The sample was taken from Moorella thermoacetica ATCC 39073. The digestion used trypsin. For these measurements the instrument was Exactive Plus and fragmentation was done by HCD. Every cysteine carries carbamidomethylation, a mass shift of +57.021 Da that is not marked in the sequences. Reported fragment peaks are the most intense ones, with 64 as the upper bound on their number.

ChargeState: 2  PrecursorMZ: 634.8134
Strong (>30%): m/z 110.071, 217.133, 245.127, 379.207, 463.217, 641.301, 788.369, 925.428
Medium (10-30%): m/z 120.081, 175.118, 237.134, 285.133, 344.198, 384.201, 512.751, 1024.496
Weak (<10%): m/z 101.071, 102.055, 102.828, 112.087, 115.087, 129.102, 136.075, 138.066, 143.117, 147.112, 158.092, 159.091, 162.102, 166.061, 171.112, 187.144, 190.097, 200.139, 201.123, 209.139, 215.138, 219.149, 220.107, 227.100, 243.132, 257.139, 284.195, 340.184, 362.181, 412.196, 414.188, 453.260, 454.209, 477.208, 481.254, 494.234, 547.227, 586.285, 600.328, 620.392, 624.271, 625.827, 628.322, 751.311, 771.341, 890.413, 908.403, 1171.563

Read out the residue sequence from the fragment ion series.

The 2+ precursor ion, m/z 634.8134, has neutral mass 1267.612 Da.

The y ions, taken from the C-terminus, build up from water plus a proton (19.018):
y1 175.118: +156.100 = R
y3 379.207: +204.089 = a gap that could be F + G
y4 494.234: +115.027 = D
y5 641.301: +147.067 = F
y6 788.369: +147.068 = F
y7 925.428: +137.059 = H
y8 1024.496: +99.068 = V
y9 1171.563: +147.067 = F
From the last y ion to the intact peptide (MH+): 97.06 = P

The b series is read from the N-terminus and starts from a proton (1.007):
b2 245.127: +244.120 = a gap that could be F + P, or L/I + M
b3 344.198: +99.071 = V
b4 481.254: +137.056 = H
b5 628.322: +147.068 = F
b7 890.413: +262.091 = a gap that could be D + F, or M + M
Gap between the last b ion and the whole peptide (MH+, less water): 360.20 = residues left unassigned

These singly charged ions give only part of the sequence: PFVHFFD{204.089}R.

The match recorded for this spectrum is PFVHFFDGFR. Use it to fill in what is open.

204.089: GF, 204.090 by calculation
The peptide's calculated mass is 1267.614 Da.

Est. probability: 99%
Assignments:
* 110.071 = imm H
* 112.087 = imm R-NH3
* 120.081 = imm F
* 158.092 = y1-NH3
* 175.118 = y1
* 209.139 = internal-VH-CO
* 217.133 = a2
* 237.134 = internal-VH
* 245.127 = b2
* 257.139 = internal-HF-CO
* 285.133 = internal-HF
* 344.198 = b3
* 362.181 = y3-NH3
* 379.207 = y3
* 384.201 = internal-FVH
* 453.260 = a4
* 454.209 = y7-H2O(2+)
* 463.217 = y7(2+)
* 477.208 = y4-NH3
* 481.254 = b4
* 494.234 = y4
* 512.751 = y8(2+)
* 547.227 = internal-HFFD
* 586.285 = y9(2+)
* 600.328 = a5
* 624.271 = y5-NH3
* 628.322 = b5
* 641.301 = y5
* 771.341 = y6-NH3
* 788.369 = y6
* 890.413 = b7
* 908.403 = y7-NH3
* 925.428 = y7
* 1024.496 = y8
* 1171.563 = y9